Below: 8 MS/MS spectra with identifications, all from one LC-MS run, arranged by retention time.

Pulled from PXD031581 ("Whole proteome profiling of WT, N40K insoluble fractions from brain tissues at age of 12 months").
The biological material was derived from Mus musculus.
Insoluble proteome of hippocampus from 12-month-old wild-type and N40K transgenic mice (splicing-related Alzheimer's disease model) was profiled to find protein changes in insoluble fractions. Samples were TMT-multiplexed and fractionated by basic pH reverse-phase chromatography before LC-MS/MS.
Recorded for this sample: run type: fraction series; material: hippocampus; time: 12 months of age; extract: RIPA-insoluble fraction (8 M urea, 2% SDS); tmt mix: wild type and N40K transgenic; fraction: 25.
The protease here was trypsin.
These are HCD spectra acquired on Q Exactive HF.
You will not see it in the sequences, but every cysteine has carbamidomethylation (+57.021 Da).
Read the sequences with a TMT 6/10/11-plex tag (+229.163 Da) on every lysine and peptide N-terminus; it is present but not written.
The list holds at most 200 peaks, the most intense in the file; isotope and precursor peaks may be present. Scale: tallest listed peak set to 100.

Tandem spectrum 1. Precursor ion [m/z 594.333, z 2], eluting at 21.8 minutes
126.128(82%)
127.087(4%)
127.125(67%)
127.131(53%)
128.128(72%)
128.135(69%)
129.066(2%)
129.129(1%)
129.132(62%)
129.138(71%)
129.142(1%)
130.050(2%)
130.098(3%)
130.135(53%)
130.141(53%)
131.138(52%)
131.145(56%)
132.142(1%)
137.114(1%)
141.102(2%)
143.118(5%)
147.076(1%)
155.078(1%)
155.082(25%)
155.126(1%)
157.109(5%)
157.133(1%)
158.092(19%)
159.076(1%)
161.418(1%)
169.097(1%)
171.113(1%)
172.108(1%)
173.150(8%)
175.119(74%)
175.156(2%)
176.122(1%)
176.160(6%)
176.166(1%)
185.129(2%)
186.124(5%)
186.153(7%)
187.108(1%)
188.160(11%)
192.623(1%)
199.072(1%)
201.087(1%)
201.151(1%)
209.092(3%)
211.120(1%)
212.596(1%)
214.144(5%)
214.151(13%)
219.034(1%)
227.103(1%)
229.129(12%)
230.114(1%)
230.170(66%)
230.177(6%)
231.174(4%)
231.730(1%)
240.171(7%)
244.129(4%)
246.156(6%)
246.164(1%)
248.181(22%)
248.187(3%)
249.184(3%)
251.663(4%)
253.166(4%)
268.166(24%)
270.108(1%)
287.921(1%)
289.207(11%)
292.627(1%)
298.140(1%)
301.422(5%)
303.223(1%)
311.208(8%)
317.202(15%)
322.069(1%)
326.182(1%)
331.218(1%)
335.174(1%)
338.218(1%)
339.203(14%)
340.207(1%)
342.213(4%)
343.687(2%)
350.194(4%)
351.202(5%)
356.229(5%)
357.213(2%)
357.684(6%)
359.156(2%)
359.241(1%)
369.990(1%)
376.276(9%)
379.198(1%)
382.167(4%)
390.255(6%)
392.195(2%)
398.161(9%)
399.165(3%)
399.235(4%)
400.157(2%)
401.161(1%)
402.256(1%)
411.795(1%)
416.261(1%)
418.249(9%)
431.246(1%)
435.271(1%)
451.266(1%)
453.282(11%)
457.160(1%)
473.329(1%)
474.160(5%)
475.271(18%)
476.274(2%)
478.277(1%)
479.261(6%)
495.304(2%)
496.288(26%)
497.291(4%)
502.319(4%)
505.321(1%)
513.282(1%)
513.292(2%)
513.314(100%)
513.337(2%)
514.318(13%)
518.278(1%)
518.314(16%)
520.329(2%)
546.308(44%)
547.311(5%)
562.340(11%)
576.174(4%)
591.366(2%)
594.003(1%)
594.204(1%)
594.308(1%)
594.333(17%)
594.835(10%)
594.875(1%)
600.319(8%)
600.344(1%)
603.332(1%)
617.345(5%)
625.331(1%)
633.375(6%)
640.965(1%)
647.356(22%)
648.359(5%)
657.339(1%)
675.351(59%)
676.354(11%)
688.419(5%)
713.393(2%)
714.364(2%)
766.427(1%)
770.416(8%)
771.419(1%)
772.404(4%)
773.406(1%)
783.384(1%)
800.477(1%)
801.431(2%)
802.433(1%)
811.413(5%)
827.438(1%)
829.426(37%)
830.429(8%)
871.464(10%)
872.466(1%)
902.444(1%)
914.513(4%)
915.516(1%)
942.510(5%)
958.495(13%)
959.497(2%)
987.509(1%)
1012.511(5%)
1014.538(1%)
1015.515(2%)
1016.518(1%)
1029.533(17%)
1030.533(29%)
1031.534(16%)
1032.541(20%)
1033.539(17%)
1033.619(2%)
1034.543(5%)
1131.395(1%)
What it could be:
1. STGAEPGLAR	99%
Ion assignments: 126.128 (tag reporter) | 127.087 (internal-PG-CO) | 127.125 (tag reporter) | 127.131 (tag reporter) | 128.128 (tag reporter) | 128.135 (tag reporter) | 129.066 (internal-GA) | 129.129 (tag reporter) | 129.132 (tag reporter) | 129.138 (tag reporter) | 129.142 (tag reporter) | 130.135 (tag reporter) | 130.141 (tag reporter) | 131.138 (tag reporter) | 131.145 (tag reporter) | 132.142 (tag reporter iso1) | 143.118 (internal-GL-CO) | 155.082 (internal-PG) | 157.109 (y1-H2O+) | 157.133 (internal-LA-CO) | 158.092 (y1-NH3+) | 159.076 (internal-TG) | 171.113 (internal-GL) | 175.119 (y1+) | 176.122 (y1+ iso1) | 185.129 (internal-LA) | 201.087 (internal-AE) | 209.092 (internal-EP-H2O) | 227.103 (internal-EP) | 229.129 (y2-NH3+) | 230.114 (internal-TGA) | 230.170 (intact tag) | 231.174 (intact tag iso1) | 246.156 (y2+) | 268.166 (internal-PGL) | 289.207 (a1+) | 298.140 (internal-AEP) | 317.202 (b1+) | 339.203 (internal-PGLA) | 340.207 (internal-PGLA iso1) | 342.213 (y3-NH3+) | 359.156 (internal-TGAE) | 359.241 (y3+) | 390.255 (a2+) | 399.235 (y4-NH3+) | 416.261 (y4+) | 418.249 (b2+) | 475.271 (b3+) | 476.274 (b3+ iso1) | 496.288 (y5-NH3+) | 497.291 (y5-NH3+ iso1) | 513.314 (y5+) | 514.318 (y5+ iso1) | 518.314 (a4+) | 546.308 (b4+) | 547.311 (b4+ iso1) | 594.333 (precursor++) | 594.835 (precursor++ iso1) | 625.331 (y6-NH3+) | 647.356 (a5+) | 648.359 (a5+ iso1) | 657.339 (b5-H2O+) | 675.351 (b5+) | 676.354 (b5+ iso1) | 713.393 (y7+) | 770.416 (y8+) | 771.419 (y8+ iso1) | 772.404 (b6+) | 773.406 (b6+ iso1) | 801.431 (a7+) | 802.433 (a7+ iso1) | 811.413 (b7-H2O+) | 829.426 (b7+) | 830.429 (b7+ iso1) | 871.464 (y9+) | 872.466 (y9+ iso1) | 914.513 (a8+) | 915.516 (a8+ iso1) | 942.510 (b8+)

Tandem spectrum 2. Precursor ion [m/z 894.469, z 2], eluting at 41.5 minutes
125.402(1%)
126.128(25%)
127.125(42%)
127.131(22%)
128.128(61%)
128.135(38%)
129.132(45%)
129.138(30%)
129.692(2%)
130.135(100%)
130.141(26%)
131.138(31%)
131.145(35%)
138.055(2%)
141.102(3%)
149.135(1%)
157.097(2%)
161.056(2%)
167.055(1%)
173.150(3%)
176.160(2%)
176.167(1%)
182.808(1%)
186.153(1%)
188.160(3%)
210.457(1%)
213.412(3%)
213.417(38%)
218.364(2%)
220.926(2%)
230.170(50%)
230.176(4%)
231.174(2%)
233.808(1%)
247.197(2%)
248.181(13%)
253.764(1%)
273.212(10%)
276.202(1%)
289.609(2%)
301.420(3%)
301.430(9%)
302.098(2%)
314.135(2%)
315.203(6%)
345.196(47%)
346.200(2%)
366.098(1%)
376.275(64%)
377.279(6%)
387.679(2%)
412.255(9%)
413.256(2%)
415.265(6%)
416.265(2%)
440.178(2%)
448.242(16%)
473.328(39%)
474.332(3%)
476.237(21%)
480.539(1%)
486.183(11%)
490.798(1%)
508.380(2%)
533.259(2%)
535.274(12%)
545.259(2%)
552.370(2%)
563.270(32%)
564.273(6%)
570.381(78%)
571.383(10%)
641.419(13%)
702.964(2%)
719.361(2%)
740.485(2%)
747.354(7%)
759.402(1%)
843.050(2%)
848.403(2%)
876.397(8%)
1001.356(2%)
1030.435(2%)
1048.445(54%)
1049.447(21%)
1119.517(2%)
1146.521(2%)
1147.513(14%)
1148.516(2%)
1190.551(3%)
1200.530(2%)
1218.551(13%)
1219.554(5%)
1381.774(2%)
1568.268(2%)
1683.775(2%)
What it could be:
1. DMSPSEGDVAPPK	99%
Ion assignments: 126.128 (tag reporter) | 127.125 (tag reporter) | 127.131 (tag reporter) | 128.128 (tag reporter) | 128.135 (tag reporter) | 129.132 (tag reporter) | 129.138 (tag reporter) | 130.135 (tag reporter) | 130.141 (tag reporter) | 131.138 (tag reporter) | 131.145 (tag reporter) | 230.170 (intact tag) | 231.174 (intact tag iso1) | 302.098 (internal-EGD) | 314.135 (internal-PSE) | 345.196 (b1+) | 346.200 (b1+ iso1) | 376.275 (y1+) | 377.279 (y1+ iso1) | 448.242 (a2+) | 473.328 (y2+) | 474.332 (y2+ iso1) | 476.237 (b2+) | 486.183 (internal-PSEGD) | 535.274 (a3+) | 545.259 (b3-H2O+) | 552.370 (y3-H2O+) | 563.270 (b3+) | 564.273 (b3+ iso1) | 570.381 (y3+) | 571.383 (y3+ iso1) | 641.419 (y4+) | 719.361 (a5+) | 740.485 (y5+) | 747.354 (b5+) | 848.403 (a6+) | 876.397 (b6+) | 1030.435 (b8-H2O+) | 1048.445 (b8+) | 1049.447 (b8+ iso1) | 1119.517 (a9+) | 1147.513 (b9+) | 1148.516 (b9+ iso1) | 1190.551 (a10+) | 1200.530 (b10-H2O+) | 1218.551 (b10+) | 1219.554 (b10+ iso1)

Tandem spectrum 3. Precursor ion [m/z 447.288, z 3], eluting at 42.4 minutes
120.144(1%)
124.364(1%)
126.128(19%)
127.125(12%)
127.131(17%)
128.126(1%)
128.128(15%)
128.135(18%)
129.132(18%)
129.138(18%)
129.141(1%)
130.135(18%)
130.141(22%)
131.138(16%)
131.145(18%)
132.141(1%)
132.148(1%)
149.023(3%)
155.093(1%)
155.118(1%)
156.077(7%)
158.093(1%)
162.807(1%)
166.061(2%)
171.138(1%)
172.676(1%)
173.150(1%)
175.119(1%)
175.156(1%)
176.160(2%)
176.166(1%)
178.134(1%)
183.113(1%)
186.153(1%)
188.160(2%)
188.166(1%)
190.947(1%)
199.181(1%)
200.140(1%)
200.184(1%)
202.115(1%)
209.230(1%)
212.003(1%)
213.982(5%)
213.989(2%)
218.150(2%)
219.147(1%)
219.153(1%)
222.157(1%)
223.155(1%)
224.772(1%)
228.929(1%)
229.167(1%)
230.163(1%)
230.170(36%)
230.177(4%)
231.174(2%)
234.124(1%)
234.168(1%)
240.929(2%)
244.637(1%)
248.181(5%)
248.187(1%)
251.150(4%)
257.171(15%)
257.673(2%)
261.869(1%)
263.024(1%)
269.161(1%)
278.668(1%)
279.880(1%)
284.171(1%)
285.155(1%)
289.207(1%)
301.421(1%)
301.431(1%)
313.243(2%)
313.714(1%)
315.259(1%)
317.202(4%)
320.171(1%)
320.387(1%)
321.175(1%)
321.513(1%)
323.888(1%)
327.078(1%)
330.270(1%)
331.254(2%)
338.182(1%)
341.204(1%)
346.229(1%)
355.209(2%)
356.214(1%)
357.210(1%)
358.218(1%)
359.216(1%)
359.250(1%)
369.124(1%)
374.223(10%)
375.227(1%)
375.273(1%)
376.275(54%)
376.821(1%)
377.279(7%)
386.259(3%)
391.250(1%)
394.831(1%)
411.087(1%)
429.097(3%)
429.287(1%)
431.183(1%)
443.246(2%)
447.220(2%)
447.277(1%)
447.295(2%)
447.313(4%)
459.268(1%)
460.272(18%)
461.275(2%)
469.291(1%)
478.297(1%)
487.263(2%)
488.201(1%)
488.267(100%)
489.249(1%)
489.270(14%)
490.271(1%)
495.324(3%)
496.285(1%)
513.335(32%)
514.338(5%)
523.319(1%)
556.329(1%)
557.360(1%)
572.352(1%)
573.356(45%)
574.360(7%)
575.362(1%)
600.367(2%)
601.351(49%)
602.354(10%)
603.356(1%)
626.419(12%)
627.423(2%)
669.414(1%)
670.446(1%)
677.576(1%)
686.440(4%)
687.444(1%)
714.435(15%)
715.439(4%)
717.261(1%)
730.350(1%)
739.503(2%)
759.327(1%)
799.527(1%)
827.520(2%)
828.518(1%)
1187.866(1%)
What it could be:
1. SGNILLHK	99%
Ion assignments: 126.128 (tag reporter) | 127.125 (tag reporter) | 127.131 (tag reporter) | 128.126 (tag reporter) | 128.128 (tag reporter) | 128.135 (tag reporter) | 129.132 (tag reporter) | 129.138 (tag reporter) | 129.141 (tag reporter) | 130.135 (tag reporter) | 130.141 (tag reporter) | 131.138 (tag reporter) | 131.145 (tag reporter) | 132.141 (tag reporter iso1) | 132.148 (tag reporter iso1) | 223.155 (internal-LH-CO) | 230.170 (intact tag) | 231.174 (intact tag iso1) | 251.150 (internal-LH) | 257.171 (y2++) | 257.673 (y2++ iso1) | 285.155 (internal-GNI) | 289.207 (a1+) | 313.714 (y3++) | 317.202 (b1+) | 346.229 (a2+) | 359.250 (y1-NH3+) | 374.223 (b2+) | 375.227 (b2+ iso1) | 376.275 (y1+) | 377.279 (y1+ iso1) | 460.272 (a3+) | 461.275 (a3+ iso1) | 488.267 (b3+) | 489.270 (b3+ iso1) | 490.271 (b3+ iso2) | 495.324 (y2-H2O+) | 513.335 (y2+) | 514.338 (y2+ iso1) | 573.356 (a4+) | 574.360 (a4+ iso1) | 575.362 (a4+ iso2) | 601.351 (b4+) | 602.354 (b4+ iso1) | 603.356 (b4+ iso2) | 626.419 (y3+) | 627.423 (y3+ iso1) | 686.440 (a5+) | 687.444 (a5+ iso1) | 714.435 (b5+) | 715.439 (b5+ iso1) | 739.503 (y4+) | 799.527 (a6+) | 827.520 (b6+) | 828.518 (b6+ iso1)

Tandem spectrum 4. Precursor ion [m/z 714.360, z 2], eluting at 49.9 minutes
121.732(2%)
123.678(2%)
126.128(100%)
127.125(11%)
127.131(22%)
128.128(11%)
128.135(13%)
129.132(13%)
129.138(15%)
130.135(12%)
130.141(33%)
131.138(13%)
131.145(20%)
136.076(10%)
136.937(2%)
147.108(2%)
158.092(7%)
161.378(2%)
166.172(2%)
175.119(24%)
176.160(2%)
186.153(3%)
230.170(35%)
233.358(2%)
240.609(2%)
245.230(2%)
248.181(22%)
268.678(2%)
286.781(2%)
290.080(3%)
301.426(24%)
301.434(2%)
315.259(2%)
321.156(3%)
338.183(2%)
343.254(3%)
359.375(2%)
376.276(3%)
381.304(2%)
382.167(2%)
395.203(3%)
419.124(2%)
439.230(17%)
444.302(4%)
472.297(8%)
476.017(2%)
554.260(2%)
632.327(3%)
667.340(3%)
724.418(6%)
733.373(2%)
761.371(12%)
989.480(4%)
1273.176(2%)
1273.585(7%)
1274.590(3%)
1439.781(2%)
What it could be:
1. LECEIDTYR	99%
Ion assignments: 126.128 (tag reporter) | 127.125 (tag reporter) | 127.131 (tag reporter) | 128.128 (tag reporter) | 128.135 (tag reporter) | 129.132 (tag reporter) | 129.138 (tag reporter) | 130.135 (tag reporter) | 130.141 (tag reporter) | 131.138 (tag reporter) | 131.145 (tag reporter) | 136.076 (Y immonium) | 158.092 (y1-NH3+) | 175.119 (y1+) | 230.170 (intact tag) | 290.080 (internal-EC) | 315.259 (a1+) | 321.156 (y2-NH3+) | 338.183 (y2+) | 343.254 (b1+) | 419.124 (internal-ECE) | 439.230 (y3+) | 444.302 (a2+) | 472.297 (b2+) | 554.260 (y4+) | 632.327 (b3+) | 667.340 (y5+) | 733.373 (a4+) | 761.371 (b4+) | 989.480 (b6+)

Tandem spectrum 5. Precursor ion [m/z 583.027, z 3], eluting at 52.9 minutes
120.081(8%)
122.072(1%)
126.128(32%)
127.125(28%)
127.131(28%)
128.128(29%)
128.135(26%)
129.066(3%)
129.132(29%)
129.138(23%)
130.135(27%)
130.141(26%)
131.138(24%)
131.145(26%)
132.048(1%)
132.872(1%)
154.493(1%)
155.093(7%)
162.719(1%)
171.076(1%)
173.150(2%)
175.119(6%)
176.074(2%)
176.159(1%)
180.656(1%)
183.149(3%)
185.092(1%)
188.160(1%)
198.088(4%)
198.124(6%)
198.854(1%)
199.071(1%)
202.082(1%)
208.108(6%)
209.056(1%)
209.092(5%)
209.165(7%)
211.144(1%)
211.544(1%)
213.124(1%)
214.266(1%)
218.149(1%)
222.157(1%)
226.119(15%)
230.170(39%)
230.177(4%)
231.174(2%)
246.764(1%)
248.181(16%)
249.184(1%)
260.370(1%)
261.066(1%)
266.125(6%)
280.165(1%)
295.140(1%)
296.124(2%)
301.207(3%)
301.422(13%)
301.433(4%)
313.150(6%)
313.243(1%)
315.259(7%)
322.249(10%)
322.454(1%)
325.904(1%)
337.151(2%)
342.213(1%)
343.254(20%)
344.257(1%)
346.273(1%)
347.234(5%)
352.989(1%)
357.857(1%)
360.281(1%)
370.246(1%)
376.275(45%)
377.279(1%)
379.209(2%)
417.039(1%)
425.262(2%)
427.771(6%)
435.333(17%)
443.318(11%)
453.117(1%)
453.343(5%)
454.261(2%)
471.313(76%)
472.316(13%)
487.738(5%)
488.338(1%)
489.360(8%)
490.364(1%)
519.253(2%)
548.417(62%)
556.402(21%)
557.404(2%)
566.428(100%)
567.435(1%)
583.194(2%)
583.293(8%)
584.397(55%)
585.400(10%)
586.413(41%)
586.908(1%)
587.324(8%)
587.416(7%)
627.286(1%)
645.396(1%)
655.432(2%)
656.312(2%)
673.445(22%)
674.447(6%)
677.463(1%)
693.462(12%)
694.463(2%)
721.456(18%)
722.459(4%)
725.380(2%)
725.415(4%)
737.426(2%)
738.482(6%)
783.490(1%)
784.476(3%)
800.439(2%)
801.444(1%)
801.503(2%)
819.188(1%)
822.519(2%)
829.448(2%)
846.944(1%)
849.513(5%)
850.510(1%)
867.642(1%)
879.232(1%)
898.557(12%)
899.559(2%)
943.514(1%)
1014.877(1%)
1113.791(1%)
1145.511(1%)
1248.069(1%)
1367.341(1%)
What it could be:
1. LQIHQPQSPLK	99%
Ion assignments: 126.128 (tag reporter) | 127.125 (tag reporter) | 127.131 (tag reporter) | 128.128 (tag reporter) | 128.135 (tag reporter) | 129.132 (tag reporter) | 129.138 (tag reporter) | 130.135 (tag reporter) | 130.141 (tag reporter) | 131.138 (tag reporter) | 131.145 (tag reporter) | 230.170 (intact tag) | 231.174 (intact tag iso1) | 295.140 (internal-PQS-H2O) | 313.150 (internal-PQS) | 315.259 (a1+) | 343.254 (b1+) | 344.257 (b1+ iso1) | 376.275 (y1+) | 377.279 (y1+ iso1) | 379.209 (internal-QIH) | 425.262 (b5++) | 443.318 (a2+) | 471.313 (b2+) | 472.316 (b2+ iso1) | 489.360 (y2+) | 490.364 (y2+ iso1) | 556.402 (a3+) | 557.404 (a3+ iso1) | 586.413 (y3+) | 587.416 (y3+ iso1) | 655.432 (y4-H2O+) | 673.445 (y4+) | 674.447 (y4+ iso1) | 693.462 (a4+) | 694.463 (a4+ iso1) | 721.456 (b4+) | 722.459 (b4+ iso1) | 783.490 (y5-H2O+) | 784.476 (y5-NH3+) | 801.503 (y5+) | 849.513 (b5+) | 850.510 (b5+ iso1) | 898.557 (y6+) | 899.559 (y6+ iso1)

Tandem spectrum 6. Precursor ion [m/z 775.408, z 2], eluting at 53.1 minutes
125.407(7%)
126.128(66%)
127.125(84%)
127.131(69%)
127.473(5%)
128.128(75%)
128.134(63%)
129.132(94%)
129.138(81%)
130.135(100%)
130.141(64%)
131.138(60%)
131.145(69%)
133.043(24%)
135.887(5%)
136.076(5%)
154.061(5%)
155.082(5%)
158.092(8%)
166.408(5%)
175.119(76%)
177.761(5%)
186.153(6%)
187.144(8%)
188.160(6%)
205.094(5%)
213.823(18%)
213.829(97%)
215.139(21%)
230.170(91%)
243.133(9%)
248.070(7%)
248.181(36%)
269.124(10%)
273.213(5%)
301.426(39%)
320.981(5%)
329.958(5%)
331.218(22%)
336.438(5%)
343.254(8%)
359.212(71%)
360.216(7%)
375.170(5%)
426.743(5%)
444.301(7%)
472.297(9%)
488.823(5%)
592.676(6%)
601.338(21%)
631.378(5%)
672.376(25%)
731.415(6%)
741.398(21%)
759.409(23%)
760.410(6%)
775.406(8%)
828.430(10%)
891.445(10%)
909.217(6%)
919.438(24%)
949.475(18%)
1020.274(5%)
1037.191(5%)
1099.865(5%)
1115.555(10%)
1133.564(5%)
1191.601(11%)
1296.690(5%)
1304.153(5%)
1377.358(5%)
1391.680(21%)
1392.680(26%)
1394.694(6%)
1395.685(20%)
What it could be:
1. EIEASCITIER	99%
Ion assignments: 126.128 (tag reporter) | 127.125 (tag reporter) | 127.131 (tag reporter) | 128.128 (tag reporter) | 128.134 (tag reporter) | 129.132 (tag reporter) | 129.138 (tag reporter) | 130.135 (tag reporter) | 130.141 (tag reporter) | 131.138 (tag reporter) | 131.145 (tag reporter) | 133.043 (C(cam) immonium) | 158.092 (y1-NH3+) | 175.119 (y1+) | 230.170 (intact tag) | 331.218 (a1+) | 359.212 (b1+) | 360.216 (b1+ iso1) | 375.170 (internal-CIT) | 444.301 (a2+) | 472.297 (b2+) | 601.338 (b3+) | 631.378 (y5+) | 672.376 (b4+) | 731.415 (a5+) | 741.398 (b5-H2O+) | 759.409 (b5+) | 760.410 (b5+ iso1) | 775.406 (precursor++) | 891.445 (a6+) | 919.438 (b6+) | 949.475 (y8+) | 1115.555 (b8-H2O+) | 1133.564 (b8+) | 1191.601 (y10+)

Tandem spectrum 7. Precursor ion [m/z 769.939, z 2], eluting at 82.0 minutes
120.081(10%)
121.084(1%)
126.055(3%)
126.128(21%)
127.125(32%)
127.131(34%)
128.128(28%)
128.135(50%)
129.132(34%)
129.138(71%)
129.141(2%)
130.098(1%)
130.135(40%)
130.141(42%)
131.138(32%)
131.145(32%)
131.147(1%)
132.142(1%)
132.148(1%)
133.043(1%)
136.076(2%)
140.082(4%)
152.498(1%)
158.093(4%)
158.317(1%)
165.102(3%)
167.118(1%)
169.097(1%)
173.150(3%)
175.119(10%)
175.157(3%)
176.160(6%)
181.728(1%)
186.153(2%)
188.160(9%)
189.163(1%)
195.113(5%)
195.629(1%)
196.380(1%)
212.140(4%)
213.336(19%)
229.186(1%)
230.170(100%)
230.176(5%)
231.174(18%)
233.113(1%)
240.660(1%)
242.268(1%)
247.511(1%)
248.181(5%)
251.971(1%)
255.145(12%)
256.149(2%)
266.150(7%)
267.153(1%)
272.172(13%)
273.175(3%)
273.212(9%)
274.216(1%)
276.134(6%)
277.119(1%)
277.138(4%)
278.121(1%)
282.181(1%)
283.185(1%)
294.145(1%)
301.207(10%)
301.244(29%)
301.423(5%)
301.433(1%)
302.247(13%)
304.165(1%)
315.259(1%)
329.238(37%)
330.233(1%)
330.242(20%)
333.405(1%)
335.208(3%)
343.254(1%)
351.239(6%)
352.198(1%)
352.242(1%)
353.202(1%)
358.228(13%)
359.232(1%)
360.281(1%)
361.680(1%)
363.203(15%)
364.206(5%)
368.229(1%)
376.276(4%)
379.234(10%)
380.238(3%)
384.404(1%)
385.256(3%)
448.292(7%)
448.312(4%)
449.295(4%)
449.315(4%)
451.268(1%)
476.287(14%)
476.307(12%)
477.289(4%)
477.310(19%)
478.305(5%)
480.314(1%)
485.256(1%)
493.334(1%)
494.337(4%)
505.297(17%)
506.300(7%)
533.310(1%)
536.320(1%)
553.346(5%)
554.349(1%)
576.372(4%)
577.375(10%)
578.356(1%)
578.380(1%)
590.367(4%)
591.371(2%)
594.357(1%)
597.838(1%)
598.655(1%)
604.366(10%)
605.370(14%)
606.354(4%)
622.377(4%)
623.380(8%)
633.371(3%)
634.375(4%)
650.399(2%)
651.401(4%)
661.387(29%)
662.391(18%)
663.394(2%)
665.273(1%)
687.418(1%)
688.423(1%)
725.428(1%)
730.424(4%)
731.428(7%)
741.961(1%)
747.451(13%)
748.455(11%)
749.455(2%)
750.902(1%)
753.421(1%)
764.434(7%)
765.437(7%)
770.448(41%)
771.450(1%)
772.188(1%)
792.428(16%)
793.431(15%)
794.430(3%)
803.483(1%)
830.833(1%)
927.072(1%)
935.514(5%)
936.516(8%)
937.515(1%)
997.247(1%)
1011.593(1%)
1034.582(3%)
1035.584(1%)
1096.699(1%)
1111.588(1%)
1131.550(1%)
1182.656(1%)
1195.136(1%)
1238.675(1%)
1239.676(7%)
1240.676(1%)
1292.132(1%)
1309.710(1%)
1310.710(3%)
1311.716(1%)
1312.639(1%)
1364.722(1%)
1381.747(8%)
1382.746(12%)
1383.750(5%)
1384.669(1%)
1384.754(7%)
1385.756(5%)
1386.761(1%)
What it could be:
1. AGFVGMPPPALPR	99%
Ion assignments: 120.081 (F immonium) | 121.084 (F immonium iso1) | 126.128 (tag reporter) | 127.125 (tag reporter) | 127.131 (tag reporter) | 128.128 (tag reporter) | 128.135 (tag reporter) | 129.132 (tag reporter) | 129.138 (tag reporter) | 129.141 (tag reporter) | 130.135 (tag reporter) | 130.141 (tag reporter) | 131.138 (tag reporter) | 131.145 (tag reporter) | 131.147 (tag reporter) | 132.142 (tag reporter iso1) | 132.148 (tag reporter iso1) | 158.093 (y1-NH3+) | 175.119 (y1+) | 230.170 (intact tag) | 231.174 (intact tag iso1) | 255.145 (y2-NH3+) | 256.149 (y2-NH3+ iso1) | 266.150 (internal-PPA) | 267.153 (internal-PPA iso1) | 272.172 (y2+) | 273.175 (y2+ iso1) | 273.212 (a1+) | 274.216 (a1+ iso1) | 282.181 (internal-PAL) | 301.207 (b1+) | 304.165 (internal-GFV) | 330.233 (a2+) | 358.228 (b2+) | 359.232 (b2+ iso1) | 363.203 (internal-PPPA) | 364.206 (internal-PPPA iso1) | 368.229 (y3-NH3+) | 379.234 (internal-PPAL) | 380.238 (internal-PPAL iso1) | 385.256 (y3+) | 476.287 (internal-PPPAL) | 477.289 (internal-PPPAL iso1) | 505.297 (b3+) | 506.300 (b3+ iso1) | 536.320 (y5-NH3+) | 553.346 (y5+) | 554.349 (y5+ iso1) | 576.372 (a4+) | 604.366 (b4+) | 633.371 (y6-NH3+) | 650.399 (y6+) | 661.387 (b5+) | 662.391 (b5+ iso1) | 663.394 (b5+ iso2) | 730.424 (y7-NH3+) | 747.451 (y7+) | 748.455 (y7+ iso1) | 749.455 (y7+ iso2) | 764.434 (a6+) | 792.428 (b6+) | 793.431 (b6+ iso1) | 794.430 (b6+ iso2) | 935.514 (y9+) | 1034.582 (y10+) | 1035.584 (y10+ iso1) | 1238.675 (y12+)

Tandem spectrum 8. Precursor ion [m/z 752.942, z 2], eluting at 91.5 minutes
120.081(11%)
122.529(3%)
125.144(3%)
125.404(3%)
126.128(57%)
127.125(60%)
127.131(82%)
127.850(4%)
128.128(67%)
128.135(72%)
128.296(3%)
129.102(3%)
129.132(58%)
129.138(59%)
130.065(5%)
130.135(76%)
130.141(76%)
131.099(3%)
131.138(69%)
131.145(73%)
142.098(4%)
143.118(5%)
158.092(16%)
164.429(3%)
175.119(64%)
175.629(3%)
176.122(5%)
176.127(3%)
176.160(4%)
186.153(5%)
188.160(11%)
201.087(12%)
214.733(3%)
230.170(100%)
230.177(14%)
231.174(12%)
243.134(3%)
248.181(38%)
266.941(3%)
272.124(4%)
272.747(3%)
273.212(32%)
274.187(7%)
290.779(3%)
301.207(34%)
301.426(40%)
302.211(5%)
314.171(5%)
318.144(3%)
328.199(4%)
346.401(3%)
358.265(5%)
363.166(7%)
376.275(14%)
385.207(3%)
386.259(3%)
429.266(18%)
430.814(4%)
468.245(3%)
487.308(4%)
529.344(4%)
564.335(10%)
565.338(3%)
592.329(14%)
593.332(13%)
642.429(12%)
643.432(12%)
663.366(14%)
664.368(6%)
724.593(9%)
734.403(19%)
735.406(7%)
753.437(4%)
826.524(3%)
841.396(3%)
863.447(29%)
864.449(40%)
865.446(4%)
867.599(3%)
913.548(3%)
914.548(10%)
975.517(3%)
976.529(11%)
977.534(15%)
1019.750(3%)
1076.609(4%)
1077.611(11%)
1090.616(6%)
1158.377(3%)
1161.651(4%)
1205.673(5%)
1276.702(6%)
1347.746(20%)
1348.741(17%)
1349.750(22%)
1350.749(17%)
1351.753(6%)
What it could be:
1. AQYAAELLAAVR	99%
Ion assignments: 126.128 (tag reporter) | 127.125 (tag reporter) | 127.131 (tag reporter) | 128.128 (tag reporter) | 128.135 (tag reporter) | 129.132 (tag reporter) | 129.138 (tag reporter) | 130.135 (tag reporter) | 130.141 (tag reporter) | 131.138 (tag reporter) | 131.145 (tag reporter) | 158.092 (y1-NH3+) | 175.119 (y1+) | 176.122 (y1+ iso1) | 230.170 (intact tag) | 231.174 (intact tag iso1) | 272.124 (internal-AAE) | 273.212 (a1+) | 274.187 (y2+) | 301.207 (b1+) | 302.211 (b1+ iso1) | 314.171 (internal-AEL) | 328.199 (y3-NH3+) | 363.166 (internal-QYA) | 385.207 (internal-AAEL) | 429.266 (b2+) | 529.344 (y5+) | 564.335 (a3+) | 565.338 (a3+ iso1) | 592.329 (b3+) | 642.429 (y6+) | 663.366 (b4+) | 664.368 (b4+ iso1) | 734.403 (b5+) | 735.406 (b5+ iso1) | 863.447 (b6+) | 913.548 (y9+) | 976.529 (b7+) | 1076.609 (y10+)